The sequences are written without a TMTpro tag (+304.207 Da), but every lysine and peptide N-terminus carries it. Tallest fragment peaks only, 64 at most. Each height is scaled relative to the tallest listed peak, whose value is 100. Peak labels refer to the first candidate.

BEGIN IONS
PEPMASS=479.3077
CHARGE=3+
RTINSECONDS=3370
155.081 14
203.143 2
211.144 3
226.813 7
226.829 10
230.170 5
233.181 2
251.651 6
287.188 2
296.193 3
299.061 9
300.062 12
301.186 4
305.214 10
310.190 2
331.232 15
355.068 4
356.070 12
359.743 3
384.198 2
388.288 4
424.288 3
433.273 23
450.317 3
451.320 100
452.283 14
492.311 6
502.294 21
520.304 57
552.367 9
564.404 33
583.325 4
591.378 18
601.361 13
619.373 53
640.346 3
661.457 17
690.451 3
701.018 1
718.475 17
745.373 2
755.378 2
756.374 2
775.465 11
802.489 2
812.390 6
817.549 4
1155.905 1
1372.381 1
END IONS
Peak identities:
* 451.32 = y1
* 520.30 = b2
* 619.37 = b3
* 564.40 = y2
* 433.27 = b1
* 502.29 = b2-18
* 591.38 = a3
* 718.48 = y4
* 661.46 = y3
* 331.23 = y3^2
* 155.08 = int. GP
* 601.36 = b3-18
* 775.47 = b5
* 305.21 = whole tag
* 492.31 = a2
* 817.55 = y5
* 359.74 = y4^2
* 211.14 = int. PI
Top hit: QSVVGPIK, 99%
PTMs: only the fixed ones
Formula: C53[13C]14H116N12[15N]4O17
Calculated monoisotopic mass: 1434.9055 Da
Cleavages seen: 7 of 7
Organism: Bdellovibrio bacteriovorus
Observed mass: 1434.901 Da
Order not shown by the fragments: none

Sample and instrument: Biological source: Bdellovibrio bacteriovorus HD100. The proteins underwent trypsin digestion. For these measurements the instrument was Orbitrap Fusion Lumos.